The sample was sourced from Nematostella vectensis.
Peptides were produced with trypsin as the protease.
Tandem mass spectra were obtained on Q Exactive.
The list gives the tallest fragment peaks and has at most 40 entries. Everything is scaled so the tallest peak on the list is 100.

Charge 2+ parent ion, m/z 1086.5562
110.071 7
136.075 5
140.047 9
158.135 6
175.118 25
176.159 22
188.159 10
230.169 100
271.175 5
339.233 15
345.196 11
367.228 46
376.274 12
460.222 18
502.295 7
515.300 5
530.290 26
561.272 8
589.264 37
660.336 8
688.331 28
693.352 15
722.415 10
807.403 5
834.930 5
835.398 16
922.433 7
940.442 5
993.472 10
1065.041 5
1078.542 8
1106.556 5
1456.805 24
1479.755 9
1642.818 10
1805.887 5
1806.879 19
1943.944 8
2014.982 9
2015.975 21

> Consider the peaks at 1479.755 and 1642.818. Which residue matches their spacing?
A gap of 163.063 fits tyrosine (Y), residue mass 163.063.

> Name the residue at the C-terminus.
It is arginine (R).

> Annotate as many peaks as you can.
- 110.07: imm. H
- 136.08: imm. Y
- 175.12: y(1)
- 230.17: tag ion
- 271.18: y(2)-NH3
- 339.23: a(1)
- 367.23: b(1)
- 502.30: a(2)
- 530.29: b(2)
- 693.35: b(3)
- 722.42: y(6)
- 993.47: b(5)
- 1106.56: b(6)
- 1479.76: y(12)
- 1642.82: y(13)
- 1805.89: y(14)

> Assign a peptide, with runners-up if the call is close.
[TMT6plex]-HYYWNLTNEGITYLR (confident, 99%)

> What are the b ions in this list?
b1, b2, b3, b5 and b6.

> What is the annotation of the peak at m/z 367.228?
m/z 367.228 = b(1); the first residue (H), charge 1+.

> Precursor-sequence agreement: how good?
Computed m/z 1086.5574, giving -1.1 ppm error.

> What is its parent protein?
Plectin/eS10 N-terminal domain-containing protein (NEMVEDRAFT_v1g239161, A7RLM9), residues 64 to 78.